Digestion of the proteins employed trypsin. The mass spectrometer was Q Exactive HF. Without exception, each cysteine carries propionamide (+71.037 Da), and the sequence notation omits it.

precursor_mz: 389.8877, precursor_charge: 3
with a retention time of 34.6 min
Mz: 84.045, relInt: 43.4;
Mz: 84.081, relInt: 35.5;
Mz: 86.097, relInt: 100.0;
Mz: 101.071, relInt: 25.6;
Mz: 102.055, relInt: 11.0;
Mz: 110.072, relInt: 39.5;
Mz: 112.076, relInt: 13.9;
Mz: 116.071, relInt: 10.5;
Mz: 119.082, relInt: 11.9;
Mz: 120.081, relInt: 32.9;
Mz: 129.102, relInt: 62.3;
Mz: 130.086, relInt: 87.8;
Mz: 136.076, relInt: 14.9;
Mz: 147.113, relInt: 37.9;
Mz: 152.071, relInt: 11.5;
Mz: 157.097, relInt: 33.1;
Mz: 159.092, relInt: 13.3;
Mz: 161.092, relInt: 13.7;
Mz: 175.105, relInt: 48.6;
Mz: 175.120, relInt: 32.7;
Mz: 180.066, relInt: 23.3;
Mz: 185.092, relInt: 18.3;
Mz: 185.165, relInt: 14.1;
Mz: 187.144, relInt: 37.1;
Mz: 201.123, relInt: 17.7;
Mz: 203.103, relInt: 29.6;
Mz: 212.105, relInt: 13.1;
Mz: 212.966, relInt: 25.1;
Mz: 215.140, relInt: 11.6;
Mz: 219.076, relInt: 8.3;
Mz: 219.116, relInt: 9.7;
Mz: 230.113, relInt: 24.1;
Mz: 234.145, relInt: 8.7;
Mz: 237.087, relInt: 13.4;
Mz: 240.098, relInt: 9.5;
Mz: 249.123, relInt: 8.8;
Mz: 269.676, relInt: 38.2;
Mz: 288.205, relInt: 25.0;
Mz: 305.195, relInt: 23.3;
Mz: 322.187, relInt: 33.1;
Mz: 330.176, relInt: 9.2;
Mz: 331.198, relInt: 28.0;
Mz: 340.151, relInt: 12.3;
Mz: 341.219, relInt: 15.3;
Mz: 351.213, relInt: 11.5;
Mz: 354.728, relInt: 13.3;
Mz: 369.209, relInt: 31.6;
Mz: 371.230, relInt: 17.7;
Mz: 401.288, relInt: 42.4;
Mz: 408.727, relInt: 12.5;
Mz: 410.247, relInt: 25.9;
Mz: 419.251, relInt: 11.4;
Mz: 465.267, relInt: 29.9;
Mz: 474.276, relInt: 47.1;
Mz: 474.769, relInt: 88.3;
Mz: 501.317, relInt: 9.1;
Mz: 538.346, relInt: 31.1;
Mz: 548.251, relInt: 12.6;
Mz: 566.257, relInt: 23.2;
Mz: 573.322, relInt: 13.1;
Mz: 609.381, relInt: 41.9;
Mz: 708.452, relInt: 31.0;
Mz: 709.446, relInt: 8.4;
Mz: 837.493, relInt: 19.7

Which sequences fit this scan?
TTQEVAHILR (firm, 99%)

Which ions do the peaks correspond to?
- y1, 175.12
- y2, 288.21
- y3, 401.29
- y4, 538.35
- y4^2, 269.68
- y5, 609.38
- y5^2, 305.20
- y6, 708.45
- y6^2, 354.73
- y7, 837.49
- y7^2, 419.25
- b2, 203.10
- y7-H2O^2, 410.25
- y8-H2O^2, 474.28
- y8-NH3^2, 474.77
- b2-H2O, 185.09
- a2, 175.11
- internal-TQ-H2O, 212.11
- internal-TQ, 230.11
- internal-AHI, 322.19
- immonium E-H2O, 84.05
- immonium L/I, 86.10
- immonium Q, 101.07
- immonium E, 102.06
- immonium H, 110.07

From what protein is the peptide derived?
D-2-hydroxyglutarate dehydrogenase, mitochondrial (D2HGDH, Q1JPD3), residues 131 to 140.

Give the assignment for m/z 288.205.
The peak at m/z 288.205 is y2: the last 2 residues (LR), charge 1+.

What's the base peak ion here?
The signal at m/z 86.097 is annotated immonium L/I: the immonium ion of leucine or isoleucine.